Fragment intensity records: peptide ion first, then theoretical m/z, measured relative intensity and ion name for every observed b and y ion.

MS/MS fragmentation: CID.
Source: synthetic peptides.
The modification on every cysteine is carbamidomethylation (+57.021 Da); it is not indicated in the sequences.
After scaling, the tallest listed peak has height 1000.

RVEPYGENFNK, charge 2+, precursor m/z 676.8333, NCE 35
(256.177 80)(b2)  (261.156 200)(y2)  (323.171 20)(b5 2+)  (326.158 20)(y5 2+)  (351.682 10)(b6 2+)  (354.669 40)(y6 2+)
(385.219 770)(b3)  (408.224 110)(y3)  (416.203 40)(b7 2+)  (473.225 60)(b8 2+)  (482.272 70)(b4)  (484.727 80)(y8 2+)
(522.267 490)(y4)  (546.759 320)(b9 2+)  (549.249 90)(y9 2+)  (598.783 40)(y10 2+)  (603.781 220)(b10 2+)  (645.336 780)(b5)
(651.310 110)(y5)  (702.357 270)(b6)  (708.331 230)(y6)  (831.400 1000)(b7)  (871.394 60)(y7)  (945.442 750)(b8)
(968.447 820)(y8)  (1092.511 840)(b9)  (1097.490 50)(y9)  (1196.558 60)(y10)  (1206.554 640)(b10)

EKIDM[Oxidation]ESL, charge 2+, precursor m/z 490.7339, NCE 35
(219.134 88)(y2)  (243.632 29)(b4 2+)  (258.145 15)(b2)  (348.177 88)(y3)  (371.229 29)(b3)  (381.671 44)(b6 2+)
(425.187 1000)(b7 2+)  (426.213 118)(y7 2+)  (610.239 88)(y5)  (633.291 29)(b5)  (723.323 132)(y6)  (762.334 44)(b6)
(849.366 132)(b7)  (851.418 29)(y7)

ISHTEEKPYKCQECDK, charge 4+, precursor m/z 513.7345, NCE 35
(201.123 47)(b2)  (338.182 23)(b3)  (405.212 23)(b10 3+)  (409.843 314)(y9 3+)  (413.209 58)(b7 2+)  (420.155 35)(y6 2+)
(422.170 35)(y3)  (439.230 12)(b4)  (452.541 70)(y10 3+)  (484.202 35)(y7 2+)  (495.555 267)(y11 3+)  (501.242 23)(b12 3+)
(538.569 12)(y12 3+)  (551.213 47)(y4)  (565.734 81)(y8 2+)  (568.273 140)(b5)  (572.252 302)(y13 3+)  (607.314 47)(b10 2+)
(614.260 1000)(y9 2+)  (617.938 430)(y14 3+)  (635.942 314)(b15 3+)  (646.949 500)(y15 3+)  (678.308 35)(y10 2+)  (679.272 81)(y5)
(697.315 105)(b6)  (742.829 35)(y11 2+)  (807.350 58)(y12 2+)  (825.410 35)(b7)  (839.302 35)(y6)  (857.874 163)(y13 2+)

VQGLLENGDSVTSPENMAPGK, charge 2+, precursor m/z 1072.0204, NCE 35
(301.187 73)(y3)  (372.224 115)(y4)  (398.240 21)(b4)  (503.265 52)(y5)  (511.324 42)(b5)  (565.779 21)(y11 2+)
(609.295 21)(y12 2+)  (617.308 94)(y6)  (640.366 83)(b6)  (666.809 31)(y13 2+)  (695.319 21)(y14 2+)  (746.350 42)(y7)
(752.341 21)(y15 2+)  (754.409 62)(b7)  (811.431 42)(b8)  (816.862 21)(y16 2+)  (843.403 1000)(y8)  (873.404 83)(y17 2+)
(926.458 156)(b9)  (929.946 31)(y18 2+)  (930.435 615)(y9)  (958.457 198)(y19 2+)  (1013.490 125)(b10)  (1022.486 83)(y20 2+)
(1031.483 875)(y10)  (1112.558 167)(b11)  (1130.551 177)(y11)  (1213.606 146)(b12)  (1217.583 281)(y12)  (1300.638 229)(b13)
(1332.610 125)(y13)  (1389.631 281)(y14)  (1503.674 292)(y15)  (1526.733 52)(b15)  (1632.717 208)(y16)  (1640.776 31)(b16)
(1745.801 104)(y17)  (1771.817 125)(b17)  (1842.854 417)(b18)  (1915.907 31)(y19)  (1996.928 21)(b20)

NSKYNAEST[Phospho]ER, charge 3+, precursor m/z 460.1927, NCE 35
(175.119 105)(y1)  (202.082 79)(b2)  (286.607 105)(y4 2+)  (304.162 132)(y2)  (330.177 132)(b3)  (339.664 158)(b6 2+)
(351.129 290)(y5 2+)  (386.647 290)(y6 2+)  (404.185 474)(b7 2+)  (443.669 211)(y7 2+)  (447.701 579)(b8 2+)  (493.241 26)(b4)
(525.200 369)(y8 2+)  (538.208 53)(b9 2+)  (572.208 632)(y4)  (589.248 1000)(y9 2+)  (602.730 132)(b10 2+)  (607.283 132)(b5)
(632.764 843)(y10 2+)  (678.321 158)(b6)  (701.250 158)(y5)  (772.287 26)(y6)  (894.395 26)(b8)

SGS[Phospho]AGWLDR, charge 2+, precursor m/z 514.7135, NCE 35
(175.119 30)(y1)  (290.146 70)(y2)  (312.059 30)(b3)  (383.096 1000)(b4)  (403.230 150)(y3)  (440.118 490)(b5)
(589.309 90)(y4)  (646.331 180)(y5)  (717.368 50)(y6)  (854.308 20)(b8)  (884.366 10)(y7)

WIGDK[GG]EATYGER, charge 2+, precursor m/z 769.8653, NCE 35
(300.171 120)(b2)  (304.162 40)(y2)  (357.192 20)(b3)  (361.183 220)(y3)  (472.219 110)(b4)  (508.246 20)(b8 2+)
(524.246 290)(y4)  (534.259 160)(y8 2+)  (591.773 80)(y9 2+)  (620.284 860)(y10 2+)  (625.294 350)(y5)  (676.826 280)(y11 2+)
(682.810 20)(b11 2+)  (696.331 390)(y6)  (714.357 110)(b5)  (825.374 370)(y7)  (843.400 130)(b6)  (914.437 130)(b7)
(1015.484 90)(b8)  (1067.512 330)(y8)  (1178.548 120)(b9)  (1182.539 80)(y9)  (1235.569 20)(b10)  (1239.560 1000)(y10)
(1352.644 30)(y11)  (1364.612 50)(b11)

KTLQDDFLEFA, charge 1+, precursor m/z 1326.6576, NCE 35
(471.293 20)(b4)  (586.320 130)(b5)  (701.346 210)(b6)  (848.415 150)(b7)  (961.499 380)(b8)  (984.431 20)(y8)
(1090.542 810)(b9)  (1097.515 20)(y9)  (1198.563 20)(y10)  (1237.610 1000)(b10)

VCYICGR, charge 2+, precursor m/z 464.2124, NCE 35
(232.140 70)(y2)  (260.106 350)(b2)  (392.171 110)(y3)  (414.678 160)(y6 2+)  (423.170 120)(b3)  (505.255 210)(y4)
(536.254 40)(b4)  (668.318 1000)(y5)  (696.284 20)(b5)  (828.349 40)(y6)

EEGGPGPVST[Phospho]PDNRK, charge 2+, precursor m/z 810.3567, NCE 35
(303.214 10)(y2)  (373.135 20)(b4)  (417.257 370)(y3)  (470.188 10)(b5)  (498.729 30)(y8 2+)  (527.210 60)(b6)
(532.284 10)(y4)  (547.255 40)(y9 2+)  (575.766 110)(y10 2+)  (624.262 260)(b7)  (629.337 1000)(y5)  (652.803 170)(y12 2+)
(681.314 450)(y13 2+)  (723.331 140)(b8)  (737.304 220)(b14 2+)  (745.835 140)(y14 2+)  (897.383 190)(y7)  (991.377 60)(b10)
(996.451 40)(y8)  (1093.504 70)(y9)  (1150.525 20)(y10)  (1203.457 140)(b12)  (1247.578 10)(y11)  (1473.601 40)(b14)

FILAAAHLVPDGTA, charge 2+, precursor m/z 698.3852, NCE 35
(460.204 750)(y5)  (559.272 20)(y6)  (653.861 80)(b13 2+)  (837.498 10)(b8)  (936.567 1000)(b9)

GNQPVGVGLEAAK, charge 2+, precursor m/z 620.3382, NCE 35
(218.150 10)(y2)  (289.187 20)(y3)  (300.130 140)(b3)  (397.183 10)(b4)  (418.230 50)(y4)  (422.250 10)(y9 2+)
(470.777 60)(y10 2+)  (496.251 70)(b5)  (531.314 20)(y5)  (534.806 210)(y11 2+)  (553.273 20)(b6)  (588.335 440)(y6)
(652.341 110)(b7)  (687.404 50)(y7)  (744.425 260)(y8)  (822.447 20)(b9)  (843.493 50)(y9)  (940.546 1000)(y10)
(951.489 20)(b10)  (1022.527 20)(b11)  (1093.564 30)(b12)